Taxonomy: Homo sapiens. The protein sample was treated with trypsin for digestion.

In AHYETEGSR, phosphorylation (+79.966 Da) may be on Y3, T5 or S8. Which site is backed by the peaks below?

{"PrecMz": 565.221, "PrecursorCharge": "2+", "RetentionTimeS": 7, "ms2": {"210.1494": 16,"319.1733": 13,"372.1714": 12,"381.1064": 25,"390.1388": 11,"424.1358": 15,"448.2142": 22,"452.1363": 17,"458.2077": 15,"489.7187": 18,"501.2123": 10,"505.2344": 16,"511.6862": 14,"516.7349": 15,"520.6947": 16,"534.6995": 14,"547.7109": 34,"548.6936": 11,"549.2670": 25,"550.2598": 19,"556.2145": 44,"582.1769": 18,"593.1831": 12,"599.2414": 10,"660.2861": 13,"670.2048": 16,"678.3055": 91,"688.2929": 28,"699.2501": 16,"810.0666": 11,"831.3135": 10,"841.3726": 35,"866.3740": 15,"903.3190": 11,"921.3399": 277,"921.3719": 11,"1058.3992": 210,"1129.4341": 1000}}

On the basis of b3 at 452.1363, y5 at 549.2670 and y6 at 678.3055, the site that fits is Y3, not T5. Judged by y4 at 448.2142, y5 at 549.2670 and y6 at 678.3055, the fit is to Y3 and not to S8. The site is Y3: AHY(+79.97)ETEGSR.

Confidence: 99%
What each peak is:
1129.4341  prec
921.3399  y7
1058.3992  y8
678.3055  y6
556.2145  prec-18^2+
549.2670  y5
448.2142  y4
452.1363  b3
520.6947  y8-18^2+
424.1358  a3
319.1733  y3
903.3190  y7-18